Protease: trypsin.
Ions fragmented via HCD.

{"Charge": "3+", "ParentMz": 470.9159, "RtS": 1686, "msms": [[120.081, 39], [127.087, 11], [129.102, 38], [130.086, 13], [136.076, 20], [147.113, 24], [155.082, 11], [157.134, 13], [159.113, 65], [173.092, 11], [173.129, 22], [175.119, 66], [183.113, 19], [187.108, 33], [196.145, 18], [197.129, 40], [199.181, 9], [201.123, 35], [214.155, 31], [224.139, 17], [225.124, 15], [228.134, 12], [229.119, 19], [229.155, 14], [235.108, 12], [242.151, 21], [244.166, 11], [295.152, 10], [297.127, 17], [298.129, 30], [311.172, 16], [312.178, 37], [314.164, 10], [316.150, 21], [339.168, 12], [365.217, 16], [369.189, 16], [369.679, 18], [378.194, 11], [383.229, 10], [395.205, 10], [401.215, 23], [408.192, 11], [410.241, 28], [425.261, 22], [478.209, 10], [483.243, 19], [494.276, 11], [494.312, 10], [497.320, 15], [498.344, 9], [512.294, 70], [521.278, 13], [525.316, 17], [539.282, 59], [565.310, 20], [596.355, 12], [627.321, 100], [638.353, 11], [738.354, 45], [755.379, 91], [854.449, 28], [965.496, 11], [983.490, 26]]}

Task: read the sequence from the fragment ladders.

The precursor, m/z 470.9159 with charge state 3+, has neutral mass 1409.726 Da.

y series, read from the C-terminus, beginning at water plus a proton (19.018):
y1 175.119: +156.101 = R
y2 312.178: +137.059 = H
y3 425.261: +113.083 = L/I
y4 512.294: +87.033 = S
y5 627.321: +115.027 = D
y6 755.379: +128.058 = Q
y7 854.449: +99.070 = V
y8 983.490: +129.041 = E
How far from the last y ion to MH+? 427.24 = unidentified residues

So far the sequence reads (427.24 Da)EVQDSLHR, with masses in place of the unread parts. Mass does not tell L from I, so L stands for either.

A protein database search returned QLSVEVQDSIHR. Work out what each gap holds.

- QLSV: calculated 427.243, observed 427.24
Whole peptide: calculated 1409.726 Da, measured 1409.726.

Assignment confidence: near certain
Assigned peaks:
- internal SV-CO, 159.113
- internal LS-CO, 173.129
- y1, 175.119
- internal LS-H2O, 183.113
- internal SV, 187.108
- internal LS, 201.123
- a2, 214.155
- b2-H2O, 224.139
- b2-NH3, 225.124
- internal VQ, 228.134
- internal VE, 229.119
- b2, 242.151
- y2-NH3, 295.152
- b3-H2O, 311.172
- y2, 312.178
- y5 2+, 314.164
- internal SVE, 316.150
- y6-H2O 2+, 369.189
- y6-NH3 2+, 369.679
- y6 2+, 378.194
- b4-H2O, 410.241
- y3, 425.261
- y8-H2O 2+, 483.243
- y4, 512.294
- b5-H2O, 539.282
- y5, 627.321
- b6-H2O, 638.353
- y6-NH3, 738.354
- y6, 755.379
- y7, 854.449
- y8, 983.490